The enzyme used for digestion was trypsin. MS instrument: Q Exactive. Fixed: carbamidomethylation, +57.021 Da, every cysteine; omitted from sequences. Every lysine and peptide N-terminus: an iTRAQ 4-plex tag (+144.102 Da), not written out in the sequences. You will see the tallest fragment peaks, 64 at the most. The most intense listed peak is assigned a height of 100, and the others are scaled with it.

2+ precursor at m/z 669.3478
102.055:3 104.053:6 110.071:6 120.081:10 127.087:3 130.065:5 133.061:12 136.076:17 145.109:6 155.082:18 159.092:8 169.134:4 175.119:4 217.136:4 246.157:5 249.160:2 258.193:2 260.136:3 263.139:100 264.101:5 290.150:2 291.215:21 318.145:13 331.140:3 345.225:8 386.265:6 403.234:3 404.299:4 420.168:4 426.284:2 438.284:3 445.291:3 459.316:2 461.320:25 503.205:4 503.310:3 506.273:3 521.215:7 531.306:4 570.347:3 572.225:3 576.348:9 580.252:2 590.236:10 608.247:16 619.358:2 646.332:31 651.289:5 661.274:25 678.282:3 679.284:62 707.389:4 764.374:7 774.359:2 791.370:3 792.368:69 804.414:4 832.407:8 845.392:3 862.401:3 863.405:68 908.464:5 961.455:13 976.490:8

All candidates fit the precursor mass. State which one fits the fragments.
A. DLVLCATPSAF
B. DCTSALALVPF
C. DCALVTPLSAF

B; DCTSALALVPF. Matched b and y ions by option: 1 for A, 9 for B and 3 for C.

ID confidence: near certain
Labelled peaks: immonium F = 120.08, tag ion = 145.11, b1+ = 260.14, y2+ = 263.14, b2+ = 420.17, b3-H2O+ = 503.21, b3+ = 521.22, a4+ = 580.25, b4-H2O+ = 590.24, b4+ = 608.25, a5+ = 651.29, b5-H2O+ = 661.27, b5+ = 679.28, a6+ = 764.37, b6-H2O+ = 774.36, b6+ = 792.37, b7-H2O+ = 845.39, b7+ = 863.41, b8+ = 976.49